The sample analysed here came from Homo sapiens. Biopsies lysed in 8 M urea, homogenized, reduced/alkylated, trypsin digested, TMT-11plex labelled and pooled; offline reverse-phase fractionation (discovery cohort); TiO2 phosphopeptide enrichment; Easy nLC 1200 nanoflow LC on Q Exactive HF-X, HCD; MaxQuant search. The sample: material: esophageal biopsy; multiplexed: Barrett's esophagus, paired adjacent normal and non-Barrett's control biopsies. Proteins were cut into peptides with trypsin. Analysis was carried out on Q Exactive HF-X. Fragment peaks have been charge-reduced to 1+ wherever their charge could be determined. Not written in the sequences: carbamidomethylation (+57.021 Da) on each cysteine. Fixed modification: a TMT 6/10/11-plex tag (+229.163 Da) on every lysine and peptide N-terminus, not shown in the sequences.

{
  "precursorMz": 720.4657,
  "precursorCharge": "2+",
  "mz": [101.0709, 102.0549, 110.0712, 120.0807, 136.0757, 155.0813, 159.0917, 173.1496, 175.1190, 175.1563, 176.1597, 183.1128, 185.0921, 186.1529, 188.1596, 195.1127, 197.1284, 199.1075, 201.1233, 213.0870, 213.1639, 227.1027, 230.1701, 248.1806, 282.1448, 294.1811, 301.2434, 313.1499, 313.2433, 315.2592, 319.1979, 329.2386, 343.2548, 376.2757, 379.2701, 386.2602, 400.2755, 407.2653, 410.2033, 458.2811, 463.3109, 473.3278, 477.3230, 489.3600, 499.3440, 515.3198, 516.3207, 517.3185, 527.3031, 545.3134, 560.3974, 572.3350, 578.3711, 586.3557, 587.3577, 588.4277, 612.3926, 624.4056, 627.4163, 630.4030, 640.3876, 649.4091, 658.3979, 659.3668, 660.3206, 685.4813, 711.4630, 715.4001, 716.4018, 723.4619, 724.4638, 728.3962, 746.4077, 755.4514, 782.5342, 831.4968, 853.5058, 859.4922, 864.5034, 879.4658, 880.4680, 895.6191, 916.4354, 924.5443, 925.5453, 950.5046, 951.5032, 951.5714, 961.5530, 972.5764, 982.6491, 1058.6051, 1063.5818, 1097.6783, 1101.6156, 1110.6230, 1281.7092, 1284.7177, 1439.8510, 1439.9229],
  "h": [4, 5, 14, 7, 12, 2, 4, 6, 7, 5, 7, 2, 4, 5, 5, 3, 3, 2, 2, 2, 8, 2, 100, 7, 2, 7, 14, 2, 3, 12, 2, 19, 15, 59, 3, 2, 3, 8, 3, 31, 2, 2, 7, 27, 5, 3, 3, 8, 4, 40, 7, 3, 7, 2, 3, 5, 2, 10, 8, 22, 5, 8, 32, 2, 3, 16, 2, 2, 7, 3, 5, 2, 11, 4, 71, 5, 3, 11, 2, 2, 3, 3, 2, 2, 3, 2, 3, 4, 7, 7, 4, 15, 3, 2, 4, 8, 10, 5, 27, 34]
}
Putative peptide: LDSLPPVIK
Posterior probability: 99%
Alternatives: none
Modifications: only the fixed ones; Precursor error: +0.2 ppm; Bond coverage: 8 of 8; Species: Homo sapiens; Precursor neutral mass: 1438.917 Da; Residues the ladder does not order: none
Assignments: 230.17 -> tag ion | 294.18 -> int PPV | 315.26 -> a(1) | 343.25 -> b(1) | 376.28 -> y(1) | 407.27 -> int LPPV | 458.28 -> b(2) | 489.36 -> y(2) | 517.32 -> a(3) | 527.30 -> b(3)-18 | 545.31 -> b(3) | 588.43 -> y(3) | 630.40 -> a(4) | 640.39 -> b(4)-18 | 658.40 -> b(4) | 685.48 -> y(4) | 711.46 -> p-18^2 | 755.45 -> b(5) | 782.53 -> y(5) | 895.62 -> y(6) | 951.57 -> b(7) | 982.65 -> y(7) | 1097.68 -> y(8) | 1439.92 -> p